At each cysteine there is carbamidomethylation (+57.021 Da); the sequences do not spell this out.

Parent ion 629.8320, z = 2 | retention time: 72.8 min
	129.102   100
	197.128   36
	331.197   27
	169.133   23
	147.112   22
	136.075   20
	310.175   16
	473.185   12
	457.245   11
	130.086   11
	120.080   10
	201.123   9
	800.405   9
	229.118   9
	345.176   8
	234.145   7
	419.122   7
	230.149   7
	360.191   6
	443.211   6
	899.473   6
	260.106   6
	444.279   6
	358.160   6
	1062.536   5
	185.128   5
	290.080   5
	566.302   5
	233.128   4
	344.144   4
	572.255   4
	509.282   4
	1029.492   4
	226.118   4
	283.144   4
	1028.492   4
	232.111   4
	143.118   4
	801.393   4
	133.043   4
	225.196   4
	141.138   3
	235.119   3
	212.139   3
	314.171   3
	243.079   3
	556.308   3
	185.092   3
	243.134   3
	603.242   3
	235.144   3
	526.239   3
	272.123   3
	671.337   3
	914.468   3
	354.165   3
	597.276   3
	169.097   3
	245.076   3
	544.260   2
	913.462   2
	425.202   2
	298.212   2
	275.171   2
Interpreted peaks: 147.112 = y1 +K | 275.171 = y3 +AG | 509.282 = y5 +PH | 566.302 = y6 +G | 800.405 = y8 +SF | 899.473 = y9 +V | 1062.536 = y10 +Y | 197.128 = b2 +(+26.02)-VA | 360.191 = b3 +Y | 129.102 = y1-18 | 130.086 = y1-17 | 169.133 = a2 | 120.080 = immonium F | 136.075 = immonium Y
Suggested sequence: (+26.02)-VAYVSFGPHAGK [80%]

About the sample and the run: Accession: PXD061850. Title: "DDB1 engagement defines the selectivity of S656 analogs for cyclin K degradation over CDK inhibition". The biological material was derived from Homo sapiens. Recorded for this sample: strain: OCI-AML5; material: cells. Protease used: trypsin. Fragment spectra were generated by HCD and measured on Q Exactive HF.